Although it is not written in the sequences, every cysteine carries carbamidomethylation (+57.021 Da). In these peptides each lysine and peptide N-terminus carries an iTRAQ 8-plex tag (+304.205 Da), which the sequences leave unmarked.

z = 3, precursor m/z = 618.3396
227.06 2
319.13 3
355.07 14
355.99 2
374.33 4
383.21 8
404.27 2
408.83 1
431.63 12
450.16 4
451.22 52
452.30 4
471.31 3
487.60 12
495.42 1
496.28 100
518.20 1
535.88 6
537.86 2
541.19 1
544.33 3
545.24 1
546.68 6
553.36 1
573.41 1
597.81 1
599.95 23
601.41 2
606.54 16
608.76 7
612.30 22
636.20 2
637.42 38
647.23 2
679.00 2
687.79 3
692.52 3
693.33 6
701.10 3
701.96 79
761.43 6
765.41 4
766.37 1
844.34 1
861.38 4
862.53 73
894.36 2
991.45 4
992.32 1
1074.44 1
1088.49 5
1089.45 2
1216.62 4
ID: VNENTPEQWK
Assignment confidence: 99%
Next best: none in contention
Calculated monoisotopic mass: 1851.9940 Da | Error: +1.6 ppm | Explained intensity: 85% | Bond coverage: 6 of 9 | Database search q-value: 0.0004 | Taxon: Saccharomyces cerevisiae | Stretches of unproven order: N2-N4, P6-E7
Peak assignments:
319.13 → y2 2+
383.21 → y3 2+
404.27 → b1
431.63 → b5 2+
451.22 → y1
452.30 → y1 isotope
471.31 → b6-H2O 2+
487.60 → y5-H2O 2+ or y5-NH3 2+
496.28 → y5 2+
535.88 → b7-H2O 2+
537.86 → y6-H2O 2+
546.68 → y6 2+
599.95 → b8-H2O 2+
608.76 → b8 2+
612.30 → parent-H2O 3+
637.42 → y2
701.96 → b9 2+
761.43 → b4
765.41 → y3
766.37 → y3 isotope
862.53 → b5
991.45 → y5
992.32 → y5 isotope
1088.49 → b7
1089.45 → b7 isotope
1216.62 → b8

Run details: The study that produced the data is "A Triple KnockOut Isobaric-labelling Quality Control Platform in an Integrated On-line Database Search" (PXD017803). The analysed material came from Saccharomyces cerevisiae. The study presents a quality control platform for isobaric-tag (TMTpro) quantification built on a Triple Knock-Out yeast digest standard, in which knockout channels reveal ratio compression from ion interference. Labelled standard digests are acquired with different acquisition methods to compare interference and instrument performance. For digestion, trypsin was used. Fragmentation = CID. Fragment m/z values are accurate only to about 0.5.